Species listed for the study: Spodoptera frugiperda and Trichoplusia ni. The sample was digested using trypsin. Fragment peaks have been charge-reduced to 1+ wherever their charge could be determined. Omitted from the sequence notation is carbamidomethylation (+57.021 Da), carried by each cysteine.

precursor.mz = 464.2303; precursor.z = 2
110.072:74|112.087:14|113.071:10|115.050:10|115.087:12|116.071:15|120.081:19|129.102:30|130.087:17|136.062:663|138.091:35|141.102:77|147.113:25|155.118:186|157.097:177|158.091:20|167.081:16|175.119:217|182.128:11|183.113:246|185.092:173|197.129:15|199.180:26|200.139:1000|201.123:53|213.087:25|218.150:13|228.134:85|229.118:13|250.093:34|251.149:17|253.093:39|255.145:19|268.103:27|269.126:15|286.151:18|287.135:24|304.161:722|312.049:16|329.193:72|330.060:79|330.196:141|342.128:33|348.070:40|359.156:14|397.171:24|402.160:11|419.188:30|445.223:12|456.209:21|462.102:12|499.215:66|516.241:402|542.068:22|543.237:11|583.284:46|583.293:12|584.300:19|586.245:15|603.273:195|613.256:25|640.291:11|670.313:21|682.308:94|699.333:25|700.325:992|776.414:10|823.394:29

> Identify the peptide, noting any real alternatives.
NLPSPDER
Conf.: high, 99%

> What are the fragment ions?
200.139 a2 | 700.325 y6 | 304.161 y2 | 516.241 y4 | 175.119 y1 | 603.273 y5 | 157.097 internal PS-CO | 185.092 internal PS | 682.308 y6-H2O | 228.134 b2 | 499.215 y4-NH3 | 342.128 internal PDE | 419.188 y3 | 213.087 internal PD | 287.135 y2-NH3 | 397.171 internal PSPD | 158.091 y1-NH3 | 286.151 y2-H2O | 167.081 internal PS-H2O | 586.245 y5-NH3 | 112.087 Imm-R-NH3 | 402.160 y3-NH3

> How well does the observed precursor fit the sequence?
Calc. m/z 464.2302, error +0.3 ppm.

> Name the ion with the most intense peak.
The ion at m/z 200.139 is a2, corresponding to the first 2 residues (NL), charge 1+, minus CO.

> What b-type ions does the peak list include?
b2.